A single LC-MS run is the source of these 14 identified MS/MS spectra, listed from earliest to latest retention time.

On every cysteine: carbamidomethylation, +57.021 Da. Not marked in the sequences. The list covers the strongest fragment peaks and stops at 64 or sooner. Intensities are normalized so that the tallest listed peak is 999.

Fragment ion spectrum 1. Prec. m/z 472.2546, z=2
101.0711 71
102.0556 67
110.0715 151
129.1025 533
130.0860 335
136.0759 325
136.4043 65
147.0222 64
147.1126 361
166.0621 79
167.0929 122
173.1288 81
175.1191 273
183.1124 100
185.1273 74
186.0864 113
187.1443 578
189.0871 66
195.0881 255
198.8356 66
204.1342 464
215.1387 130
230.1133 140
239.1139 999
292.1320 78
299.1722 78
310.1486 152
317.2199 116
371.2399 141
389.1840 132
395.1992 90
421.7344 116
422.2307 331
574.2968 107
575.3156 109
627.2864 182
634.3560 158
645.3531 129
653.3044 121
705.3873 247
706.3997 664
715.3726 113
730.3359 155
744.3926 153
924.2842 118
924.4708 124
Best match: THASMVIGK, 0.99
Calculated monoisotopic mass: 942.4957 Da | Share of listed intensity explained: 43% | Bonds covered: 6 of 8 | Protein's organism: Drosophila melanogaster
Ion assignments:
* 110.07 = imm H
* 129.10 = y1-H2O
* 130.09 = y1-NH3
* 147.11 = y1
* 204.13 = y2
* 239.11 = b2
* 310.15 = b3
* 317.22 = y3
* 389.18 = internal-ASMV
* 421.73 = y8++
* 627.29 = b6
* 634.36 = y6
* 705.39 = y7

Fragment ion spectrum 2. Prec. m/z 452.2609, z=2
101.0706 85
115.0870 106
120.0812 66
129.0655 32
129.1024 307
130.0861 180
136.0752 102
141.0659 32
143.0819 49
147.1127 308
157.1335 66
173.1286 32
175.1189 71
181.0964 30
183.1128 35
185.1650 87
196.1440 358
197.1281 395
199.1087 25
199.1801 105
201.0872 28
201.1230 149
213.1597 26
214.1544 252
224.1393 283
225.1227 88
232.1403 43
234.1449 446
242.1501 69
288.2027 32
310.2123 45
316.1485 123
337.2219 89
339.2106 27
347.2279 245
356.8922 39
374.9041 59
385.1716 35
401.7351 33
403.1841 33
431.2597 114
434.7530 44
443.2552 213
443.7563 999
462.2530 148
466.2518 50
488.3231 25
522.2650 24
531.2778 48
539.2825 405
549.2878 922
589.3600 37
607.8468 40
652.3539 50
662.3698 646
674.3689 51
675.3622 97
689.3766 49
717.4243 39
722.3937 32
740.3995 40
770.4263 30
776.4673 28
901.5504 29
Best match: QLISDLSK, 0.99
Calculated monoisotopic mass: 902.5073 Da | Share of listed intensity explained: 58% | Bonds covered: 6 of 7
Ion assignments:
* 101.07 = a1
* 129.10 = y1-H2O
* 130.09 = y1-NH3
* 147.11 = y1
* 173.13 = internal-IS-CO
* 183.11 = internal-IS-H2O
* 201.12 = internal-IS
* 214.15 = a2
* 224.14 = b2-H2O
* 225.12 = b2-NH3
* 234.14 = y2
* 242.15 = b2
* 316.15 = internal-ISD
* 337.22 = b3-H2O
* 347.23 = y3
* 403.18 = internal-SDLS
* 443.26 = p-H2O++
* 462.25 = y4
* 531.28 = y5-H2O
* 539.28 = b5-H2O
* 549.29 = y5
* 662.37 = y6

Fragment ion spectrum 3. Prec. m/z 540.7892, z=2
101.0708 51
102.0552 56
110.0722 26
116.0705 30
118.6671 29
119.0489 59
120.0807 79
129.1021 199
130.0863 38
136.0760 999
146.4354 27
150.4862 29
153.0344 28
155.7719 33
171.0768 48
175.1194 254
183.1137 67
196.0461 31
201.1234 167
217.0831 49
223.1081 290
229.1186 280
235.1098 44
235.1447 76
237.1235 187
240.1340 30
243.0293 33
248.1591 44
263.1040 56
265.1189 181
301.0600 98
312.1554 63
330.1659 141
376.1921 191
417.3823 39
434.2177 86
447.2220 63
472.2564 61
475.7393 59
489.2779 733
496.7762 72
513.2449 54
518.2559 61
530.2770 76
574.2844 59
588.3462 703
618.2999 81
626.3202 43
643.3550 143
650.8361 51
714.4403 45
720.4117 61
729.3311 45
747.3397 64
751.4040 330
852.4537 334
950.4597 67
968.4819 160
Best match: LDTYVLSNR, 0.99
Calculated monoisotopic mass: 1079.5611 Da | Share of listed intensity explained: 65% | Bonds covered: 6 of 8 | Protein's organism: Drosophila melanogaster
Ion assignments:
* 136.08 = imm Y
* 175.12 = y1
* 201.12 = a2
* 217.08 = internal-DT
* 229.12 = b2
* 237.12 = internal-TY-CO
* 265.12 = internal-TY
* 312.16 = b3-H2O
* 330.17 = b3
* 376.19 = y3
* 472.26 = y4-NH3
* 475.74 = y8-NH3++
* 489.28 = y4
* 574.28 = b5-H2O
* 588.35 = y5
* 751.40 = y6
* 852.45 = y7
* 950.46 = y8-NH3

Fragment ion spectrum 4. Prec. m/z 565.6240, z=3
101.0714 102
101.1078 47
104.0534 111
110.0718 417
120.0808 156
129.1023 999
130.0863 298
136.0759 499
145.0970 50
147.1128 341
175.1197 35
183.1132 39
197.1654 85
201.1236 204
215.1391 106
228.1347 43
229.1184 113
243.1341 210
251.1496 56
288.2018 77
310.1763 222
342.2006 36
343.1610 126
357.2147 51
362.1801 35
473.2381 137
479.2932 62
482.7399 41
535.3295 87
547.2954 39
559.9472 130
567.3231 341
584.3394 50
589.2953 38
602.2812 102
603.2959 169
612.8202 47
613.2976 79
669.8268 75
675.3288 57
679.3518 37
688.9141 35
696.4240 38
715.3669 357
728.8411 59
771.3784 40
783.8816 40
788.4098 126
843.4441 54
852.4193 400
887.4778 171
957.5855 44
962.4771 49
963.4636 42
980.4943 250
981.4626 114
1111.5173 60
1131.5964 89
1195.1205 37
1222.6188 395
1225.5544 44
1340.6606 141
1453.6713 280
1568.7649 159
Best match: KLDINMQHLEYYK, 0.99
Calculated monoisotopic mass: 1693.8498 Da | Share of listed intensity explained: 79% | Bonds covered: 12 of 12 | Protein's organism: Drosophila melanogaster
Ion assignments:
* 101.07 = imm Q
* 101.11 = a1
* 104.05 = imm M
* 110.07 = imm H
* 129.10 = y1-H2O
* 130.09 = y1-NH3
* 136.08 = imm Y
* 147.11 = y1
* 201.12 = internal-LD-CO
* 215.14 = internal-LE-CO
* 228.13 = internal-IN
* 229.12 = internal-LD
* 243.13 = internal-LE
* 251.15 = internal-HL
* 310.18 = y2
* 342.20 = internal-LDI
* 343.16 = internal-DIN
* 357.21 = b3
* 473.24 = y3
* 547.30 = b9++
* 559.95 = p-NH3+++
* 567.32 = b5-NH3
* 584.34 = b5
* 602.28 = y4
* 603.30 = b10-NH3++
* 613.30 = y9++
* 669.83 = y10++
* 715.37 = b6
* 783.88 = y12++
* 843.44 = b7
* 852.42 = y6
* 962.48 = b8-H2O
* 963.46 = b8-NH3
* 980.49 = b8
* 1111.52 = y8
* 1222.62 = b10
* 1225.55 = y9
* 1453.67 = y11

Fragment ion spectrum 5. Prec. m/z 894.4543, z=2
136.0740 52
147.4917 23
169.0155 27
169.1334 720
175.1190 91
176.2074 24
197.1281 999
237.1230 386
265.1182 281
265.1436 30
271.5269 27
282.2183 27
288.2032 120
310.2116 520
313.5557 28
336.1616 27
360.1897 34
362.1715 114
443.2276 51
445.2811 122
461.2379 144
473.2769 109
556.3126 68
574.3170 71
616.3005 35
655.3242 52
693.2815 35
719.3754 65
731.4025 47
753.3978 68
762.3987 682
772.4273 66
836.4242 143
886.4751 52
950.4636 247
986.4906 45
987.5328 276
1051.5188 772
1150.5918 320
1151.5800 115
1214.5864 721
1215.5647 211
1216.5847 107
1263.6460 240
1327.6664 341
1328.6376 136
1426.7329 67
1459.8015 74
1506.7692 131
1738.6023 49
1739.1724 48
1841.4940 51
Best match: TYPVIYTNSM(ox)NTVLR, 0.99
Calculated monoisotopic mass: 1786.8924 Da | Share of listed intensity explained: 81% | Bonds covered: 9 of 14 | Protein's organism: Drosophila melanogaster
Ion assignments:
* 136.07 = imm Y
* 169.13 = internal-PV-CO
* 175.12 = y1
* 197.13 = internal-PV
* 237.12 = a2
* 265.12 = b2
* 288.20 = y2
* 310.21 = internal-PVI
* 360.19 = internal-YPV
* 362.17 = b3
* 443.23 = b4-H2O
* 461.24 = b4
* 473.28 = internal-YPVI
* 556.31 = b5-H2O
* 574.32 = b5
* 655.32 = y11-H2O++
* 719.38 = b6-H2O
* 753.40 = y13-H2O++
* 762.40 = y13++
* 772.43 = y7-CH4SO
* 836.42 = y7
* 886.48 = y8-CH4SO
* 950.46 = y8
* 1051.52 = y9
* 1150.59 = y10-CH4SO
* 1214.59 = y10
* 1327.67 = y11
* 1426.73 = y12
* 1506.77 = y13-NH3

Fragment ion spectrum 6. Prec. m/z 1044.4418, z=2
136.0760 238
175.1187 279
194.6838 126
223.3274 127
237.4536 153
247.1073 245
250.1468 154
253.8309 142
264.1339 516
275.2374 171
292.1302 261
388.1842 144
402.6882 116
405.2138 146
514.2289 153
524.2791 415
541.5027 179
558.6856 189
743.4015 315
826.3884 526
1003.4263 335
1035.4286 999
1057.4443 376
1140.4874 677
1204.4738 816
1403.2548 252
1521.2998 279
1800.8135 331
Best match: QYLGCYVM(ox)ACCAASVYR, 0.90
Calculated monoisotopic mass: 2086.8733 Da | Share of listed intensity explained: 62% | Bonds covered: 7 of 16 | Protein's organism: Drosophila melanogaster
Ion assignments:
* 136.08 = imm Y
* 175.12 = y1
* 264.13 = a2
* 292.13 = b2
* 388.18 = b3-NH3
* 405.21 = b3
* 524.28 = y4
* 826.39 = y7
* 1035.43 = p-H2O++
* 1057.44 = y9
* 1140.49 = y10-CH4SO
* 1204.47 = y10

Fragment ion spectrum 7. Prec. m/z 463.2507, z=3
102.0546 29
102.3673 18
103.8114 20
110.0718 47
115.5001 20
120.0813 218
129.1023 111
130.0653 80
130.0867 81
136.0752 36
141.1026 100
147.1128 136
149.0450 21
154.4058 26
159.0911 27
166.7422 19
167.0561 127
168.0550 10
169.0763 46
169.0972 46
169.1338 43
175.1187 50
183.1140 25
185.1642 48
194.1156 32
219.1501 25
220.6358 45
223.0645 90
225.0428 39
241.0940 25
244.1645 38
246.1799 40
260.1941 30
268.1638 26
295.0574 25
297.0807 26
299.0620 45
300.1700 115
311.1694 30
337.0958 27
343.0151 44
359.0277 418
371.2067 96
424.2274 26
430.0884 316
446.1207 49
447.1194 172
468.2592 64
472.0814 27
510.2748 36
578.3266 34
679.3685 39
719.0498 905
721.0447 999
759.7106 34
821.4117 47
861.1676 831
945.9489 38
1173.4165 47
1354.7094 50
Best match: LWAPVNENFAVK, 0.90
Calculated monoisotopic mass: 1386.7296 Da | Share of listed intensity explained: 16% | Bonds covered: 7 of 11 | Protein's organism: Drosophila melanogaster
Ion assignments:
* 102.05 = imm E
* 120.08 = imm F
* 129.10 = y1-H2O
* 130.09 = y1-NH3
* 147.11 = y1
* 159.09 = imm W
* 246.18 = y2
* 300.17 = b2
* 371.21 = b3
* 468.26 = b4
* 578.33 = y5
* 821.41 = y7

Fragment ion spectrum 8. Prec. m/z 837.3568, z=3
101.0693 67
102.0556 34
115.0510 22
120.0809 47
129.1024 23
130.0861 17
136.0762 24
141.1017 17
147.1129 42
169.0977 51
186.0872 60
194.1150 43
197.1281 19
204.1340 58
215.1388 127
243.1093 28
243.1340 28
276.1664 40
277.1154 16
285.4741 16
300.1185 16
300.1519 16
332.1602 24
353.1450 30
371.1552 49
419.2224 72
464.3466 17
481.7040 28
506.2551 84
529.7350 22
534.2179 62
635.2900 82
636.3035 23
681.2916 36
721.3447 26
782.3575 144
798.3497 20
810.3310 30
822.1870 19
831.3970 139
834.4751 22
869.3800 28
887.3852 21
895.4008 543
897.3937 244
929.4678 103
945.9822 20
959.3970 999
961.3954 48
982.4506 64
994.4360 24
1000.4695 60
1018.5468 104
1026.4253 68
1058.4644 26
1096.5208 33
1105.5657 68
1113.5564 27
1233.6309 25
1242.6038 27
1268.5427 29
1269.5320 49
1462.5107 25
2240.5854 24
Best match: SDPAYFELNDDGQVPYM(ox)M(ox)ETR, 0.90
Calculated monoisotopic mass: 2509.0414 Da | Share of listed intensity explained: 47% | Bonds covered: 8 of 20 | Protein's organism: Drosophila melanogaster
Ion assignments:
* 101.07 = imm Q
* 102.06 = imm E
* 120.08 = imm F
* 136.08 = imm Y
* 276.17 = y2
* 300.12 = b3
* 332.16 = internal-PAY
* 353.15 = b4-H2O
* 371.16 = b4
* 529.74 = y8++
* 534.22 = b5
* 681.29 = b6
* 798.35 = y6-CH4SO
* 810.33 = b7
* 895.40 = y7-CH4SO
* 959.40 = y7
* 1058.46 = y8
Likely also present: EIETYHNLLEGGQEDFESSGAGK (3+, m/z 837.38): y1 147.11, y2 204.13, b2 243.13, y5 419.22, y6 506.26, b7 887.39, y9 897.39, b8 1000.47, b9 1113.56, b10 1242.60, y13 1268.54

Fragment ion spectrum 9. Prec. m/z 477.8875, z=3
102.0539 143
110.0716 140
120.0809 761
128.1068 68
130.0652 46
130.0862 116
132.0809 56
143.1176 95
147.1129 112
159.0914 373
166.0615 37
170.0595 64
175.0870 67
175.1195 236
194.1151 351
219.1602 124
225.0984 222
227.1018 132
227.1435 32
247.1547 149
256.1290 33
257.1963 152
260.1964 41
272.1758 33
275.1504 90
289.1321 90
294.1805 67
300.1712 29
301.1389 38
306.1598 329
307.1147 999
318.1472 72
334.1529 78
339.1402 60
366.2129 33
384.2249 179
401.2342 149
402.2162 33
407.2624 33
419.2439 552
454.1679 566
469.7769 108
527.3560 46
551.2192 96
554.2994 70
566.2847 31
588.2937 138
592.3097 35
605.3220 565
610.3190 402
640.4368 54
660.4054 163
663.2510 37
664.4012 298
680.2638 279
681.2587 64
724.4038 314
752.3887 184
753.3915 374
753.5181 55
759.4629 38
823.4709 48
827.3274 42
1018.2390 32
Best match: SHNDPEFWIMR, 0.99
Calculated monoisotopic mass: 1430.6401 Da | Share of listed intensity explained: 50% | Bonds covered: 9 of 10 | Protein's organism: Drosophila melanogaster
Ion assignments:
* 102.05 = imm E
* 110.07 = imm H
* 120.08 = imm F
* 159.09 = imm W
* 175.12 = y1
* 225.10 = b2
* 227.10 = internal-PE
* 272.18 = internal-WI-CO
* 289.13 = y2-NH3
* 300.17 = internal-WI
* 306.16 = y2
* 334.15 = internal-FW
* 339.14 = b3
* 401.23 = y3-H2O
* 402.22 = y3-NH3
* 419.24 = y3
* 454.17 = b4
* 551.22 = b5
* 588.29 = y4-NH3
* 605.32 = y4
* 680.26 = b6
* 752.39 = y5
* 827.33 = b7
Likely also present: KPGTPEVGLM(ox)IFK (3+, m/z 478.27): y1 147.11, y2 294.18, b4 384.22, y3 407.26, y4 554.30, b6 610.32, y6 724.40, y7 823.47

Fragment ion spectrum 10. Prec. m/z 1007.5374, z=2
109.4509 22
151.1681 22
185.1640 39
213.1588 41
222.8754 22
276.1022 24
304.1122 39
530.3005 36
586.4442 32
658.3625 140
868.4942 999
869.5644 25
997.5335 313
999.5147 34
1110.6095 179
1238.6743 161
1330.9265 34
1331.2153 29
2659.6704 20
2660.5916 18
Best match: LVTSDIM(ox)QLEPLGANQIR, 0.90
Calculated monoisotopic mass: 2013.0565 Da | Share of listed intensity explained: 89% | Bonds covered: 7 of 17
Ion assignments:
* 185.16 = a2
* 213.16 = b2
* 304.11 = internal-TSD
* 530.30 = y4
* 658.36 = y6
* 868.49 = y8
* 997.53 = y9
* 999.51 = b9-H2O
* 1110.61 = y10
* 1238.67 = y11

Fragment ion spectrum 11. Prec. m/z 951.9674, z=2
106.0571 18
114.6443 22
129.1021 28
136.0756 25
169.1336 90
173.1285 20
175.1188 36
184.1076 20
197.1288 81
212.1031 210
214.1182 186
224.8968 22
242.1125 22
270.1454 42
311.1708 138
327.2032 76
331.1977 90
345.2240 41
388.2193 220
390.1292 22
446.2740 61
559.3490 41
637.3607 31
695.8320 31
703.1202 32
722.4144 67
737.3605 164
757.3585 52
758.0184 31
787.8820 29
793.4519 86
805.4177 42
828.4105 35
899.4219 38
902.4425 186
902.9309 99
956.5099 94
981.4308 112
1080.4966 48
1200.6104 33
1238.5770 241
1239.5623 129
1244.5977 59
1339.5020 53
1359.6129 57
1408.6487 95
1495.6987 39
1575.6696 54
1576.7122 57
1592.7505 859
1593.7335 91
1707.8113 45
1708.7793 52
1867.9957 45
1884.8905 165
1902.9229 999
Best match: VPNPSGLGTVEDYWGPSK, 0.99
Calculated monoisotopic mass: 1901.9159 Da | Share of listed intensity explained: 64% | Bonds covered: 10 of 17 | Protein's organism: Drosophila melanogaster
Ion assignments:
* 129.10 = y1-H2O
* 136.08 = imm Y
* 169.13 = a2
* 184.11 = internal-PN-CO
* 197.13 = b2
* 212.10 = internal-PN
* 242.11 = internal-PSG
* 311.17 = b3
* 331.20 = y3
* 388.22 = y4
* 695.83 = y13-H2O++
* 737.36 = y6
* 787.88 = y15-H2O++
* 805.42 = b9-H2O
* 902.44 = y17++
* 981.43 = y8
* 1080.50 = y9
* 1238.58 = y11
* 1495.70 = y14
* 1592.75 = y15
* 1902.92 = p

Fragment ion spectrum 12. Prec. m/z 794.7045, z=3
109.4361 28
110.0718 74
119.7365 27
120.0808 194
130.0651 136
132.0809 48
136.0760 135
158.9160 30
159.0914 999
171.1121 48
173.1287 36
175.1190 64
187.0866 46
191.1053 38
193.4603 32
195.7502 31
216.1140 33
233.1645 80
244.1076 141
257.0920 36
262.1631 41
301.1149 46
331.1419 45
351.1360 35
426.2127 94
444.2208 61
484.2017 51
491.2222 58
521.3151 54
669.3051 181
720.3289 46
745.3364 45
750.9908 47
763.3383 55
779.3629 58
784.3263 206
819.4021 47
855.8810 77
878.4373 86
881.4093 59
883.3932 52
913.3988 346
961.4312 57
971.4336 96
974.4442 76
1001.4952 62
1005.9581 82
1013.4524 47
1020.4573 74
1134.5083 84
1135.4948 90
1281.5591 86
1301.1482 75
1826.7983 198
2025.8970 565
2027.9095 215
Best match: IGWSLDNAMIFNHVDAFM(ox)ER, 0.99
Calculated monoisotopic mass: 2381.0933 Da | Share of listed intensity explained: 64% | Bonds covered: 13 of 19
Ion assignments:
* 110.07 = imm H
* 120.08 = imm F
* 159.09 = imm W
* 171.11 = b2
* 175.12 = y1
* 216.11 = internal-GW-CO
* 244.11 = internal-GW
* 301.11 = internal-DNA
* 426.21 = b4-H2O
* 444.22 = b4
* 669.31 = y5
* 720.33 = y6-CH4SO
* 763.34 = y12++
* 784.33 = y6
* 855.88 = y14++
* 883.39 = y7
* 913.40 = y15++
* 961.43 = y16-NH3++
* 971.43 = b9-NH3
* 1013.45 = y17++
* 1020.46 = y8
* 1134.51 = y9
* 1281.56 = y10
* 2025.90 = y17

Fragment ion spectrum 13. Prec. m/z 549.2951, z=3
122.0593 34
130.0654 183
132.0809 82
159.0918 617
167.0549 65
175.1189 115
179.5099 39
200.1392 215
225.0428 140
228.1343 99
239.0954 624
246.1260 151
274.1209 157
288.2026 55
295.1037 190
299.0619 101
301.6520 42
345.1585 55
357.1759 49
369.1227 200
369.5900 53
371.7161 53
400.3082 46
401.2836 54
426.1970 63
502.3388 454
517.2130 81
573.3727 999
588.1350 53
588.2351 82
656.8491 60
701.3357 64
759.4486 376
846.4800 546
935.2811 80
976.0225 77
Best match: NLECIAVSWATLIR, 0.99
Calculated monoisotopic mass: 1644.8658 Da | Share of listed intensity explained: 65% | Bonds covered: 11 of 13
Ion assignments:
* 159.09 = imm W
* 175.12 = y1
* 200.14 = a2
* 228.13 = b2
* 246.13 = internal-CI-CO
* 274.12 = internal-CI
* 288.20 = y2
* 345.16 = internal-CIA
* 357.18 = b3
* 371.72 = y6-NH3++
* 401.28 = y3
* 502.34 = y4
* 517.21 = b4
* 573.37 = y5
* 701.34 = b6
* 759.45 = y6
* 846.48 = y7

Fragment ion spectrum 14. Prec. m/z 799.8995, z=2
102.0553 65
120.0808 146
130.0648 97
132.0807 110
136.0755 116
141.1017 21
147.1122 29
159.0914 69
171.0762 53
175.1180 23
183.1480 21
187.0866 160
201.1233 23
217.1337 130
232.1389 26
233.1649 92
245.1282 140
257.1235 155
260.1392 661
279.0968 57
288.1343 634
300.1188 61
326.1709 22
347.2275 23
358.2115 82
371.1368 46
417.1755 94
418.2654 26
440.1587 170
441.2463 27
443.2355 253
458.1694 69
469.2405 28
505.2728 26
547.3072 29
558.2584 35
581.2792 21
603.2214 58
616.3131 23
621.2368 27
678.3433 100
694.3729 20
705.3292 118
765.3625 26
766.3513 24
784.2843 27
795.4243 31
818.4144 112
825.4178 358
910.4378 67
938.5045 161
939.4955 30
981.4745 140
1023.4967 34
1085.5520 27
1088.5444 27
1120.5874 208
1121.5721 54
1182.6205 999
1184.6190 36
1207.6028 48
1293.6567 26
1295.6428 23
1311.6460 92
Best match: TWEPFIFMEASLK, 0.99
Calculated monoisotopic mass: 1597.7851 Da | Share of listed intensity explained: 58% | Bonds covered: 10 of 12 | Protein's organism: Drosophila melanogaster
Ion assignments:
* 102.06 = imm E
* 120.08 = imm F
* 147.11 = y1
* 159.09 = imm W
* 201.12 = internal-SL
* 217.13 = internal-PF-CO
* 245.13 = internal-PF
* 260.14 = a2
* 288.13 = b2
* 347.23 = y3
* 358.21 = internal-PFI
* 417.18 = b3
* 418.27 = y4
* 547.31 = y5
* 678.34 = y6
* 765.36 = internal-PFIFME
* 825.42 = y7
* 938.50 = y8
* 1085.55 = y9
* 1182.62 = y10
* 1293.66 = y11-H2O
* 1311.65 = y11

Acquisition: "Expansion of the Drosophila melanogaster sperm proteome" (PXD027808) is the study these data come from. The sample comes from Drosophila melanogaster. Proteomic analysis of sperm isolated from seminal vesicles of Drosophila melanogaster males to expand the sperm proteome. Sperm came from 7-day-old virgin and mated males, about 300 males pooled per replicate, with two biological replicates per condition planned. Sperm in LDS buffer with reducing agent, 1D SDS-PAGE, in-gel trypsin digestion; nano C18 EASY-spray column, 120 min acetonitrile gradient; Q Exactive, data-dependent Top 20 MS/MS. Sample details: strain: w1118; material: sperm from seminal vesicles; time: 7 days old; medium: cornmeal medium. Cleavage enzyme: trypsin. Spectra were acquired on Q Exactive.